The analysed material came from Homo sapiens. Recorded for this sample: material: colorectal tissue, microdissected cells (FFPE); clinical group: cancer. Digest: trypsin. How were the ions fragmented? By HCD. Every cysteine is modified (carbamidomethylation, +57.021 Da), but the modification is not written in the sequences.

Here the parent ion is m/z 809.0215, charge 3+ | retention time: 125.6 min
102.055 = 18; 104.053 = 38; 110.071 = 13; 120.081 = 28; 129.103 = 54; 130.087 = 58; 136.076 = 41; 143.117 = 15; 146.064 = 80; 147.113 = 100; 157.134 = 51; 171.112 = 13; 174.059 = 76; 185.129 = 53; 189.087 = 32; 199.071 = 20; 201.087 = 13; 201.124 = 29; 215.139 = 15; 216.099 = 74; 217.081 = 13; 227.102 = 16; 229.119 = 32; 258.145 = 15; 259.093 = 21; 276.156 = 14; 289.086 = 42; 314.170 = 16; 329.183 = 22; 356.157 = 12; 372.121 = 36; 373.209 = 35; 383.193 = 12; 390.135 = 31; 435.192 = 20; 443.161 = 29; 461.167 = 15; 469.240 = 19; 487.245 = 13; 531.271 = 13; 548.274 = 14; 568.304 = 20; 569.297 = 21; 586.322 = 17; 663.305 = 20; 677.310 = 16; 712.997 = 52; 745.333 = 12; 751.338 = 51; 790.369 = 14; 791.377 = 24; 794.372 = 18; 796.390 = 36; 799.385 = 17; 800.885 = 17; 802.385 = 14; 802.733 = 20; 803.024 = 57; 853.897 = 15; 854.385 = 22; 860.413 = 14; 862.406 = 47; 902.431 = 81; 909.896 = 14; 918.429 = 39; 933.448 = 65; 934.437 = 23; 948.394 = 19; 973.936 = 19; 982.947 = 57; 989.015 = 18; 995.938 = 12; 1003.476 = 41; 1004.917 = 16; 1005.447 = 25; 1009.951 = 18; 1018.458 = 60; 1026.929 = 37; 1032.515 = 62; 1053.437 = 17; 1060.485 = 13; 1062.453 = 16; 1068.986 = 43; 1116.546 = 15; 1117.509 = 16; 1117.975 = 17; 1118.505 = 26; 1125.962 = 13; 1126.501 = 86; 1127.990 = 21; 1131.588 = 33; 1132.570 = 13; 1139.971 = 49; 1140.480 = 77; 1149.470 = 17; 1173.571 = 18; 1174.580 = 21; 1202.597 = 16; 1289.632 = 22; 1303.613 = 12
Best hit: [+42.0106]-MDTAEEDICRVCRSEGTPEK, firm, 99%
Modified residues: acetylation on the N-terminus | Molecular formula: C95H157N29O39S3 | Calculated mass: 2424.0356 Da | Bonds covered: 11 of 19 | Organism: Homo sapiens | Precursor neutral mass: 2424.043 Da | Order not fixed by the main ion series: I8-E15, G16-T17
Matched peaks: 147.113 (y1), 276.156 (y2), 373.209 (y3), 531.271 (y5), 796.390 (y13 2+), 853.897 (y14 2+), 918.429 (y15 2+), 982.947 (y16 2+), 1018.458 (y17 2+), 1068.986 (y18 2+), 712.997 (y18 3+), 1126.501 (y19 2+), 751.338 (y19 3+), 174.059 (b1), 289.086 (b2), 390.135 (b3), 461.167 (b4), 1026.929 (b17 2+), 1139.971 (b19 2+), 129.103 (y1-H2O), 130.087 (y1-NH3), 258.145 (y2-H2O), 229.119 (y4-NH3 2+), 973.936 (y16-H2O 2+), 1009.951 (y17-NH3 2+), 1060.485 (y18-NH3 2+), 1117.509 (y19-H2O 2+), 1117.975 (y19-NH3 2+), 372.121 (b3-H2O), 443.161 (b4-H2O), 146.064 (a1), 803.024 (p-H2O 3+), 189.087 (internal DT-CO), 199.071 (internal DT-H2O), 201.087 (internal AE), 217.081 (internal DT), 227.102 (internal PE), 259.093 (internal EE), 102.055 (imm. E), 104.053 (imm. M), 1140.480 (b19 2+ iso1)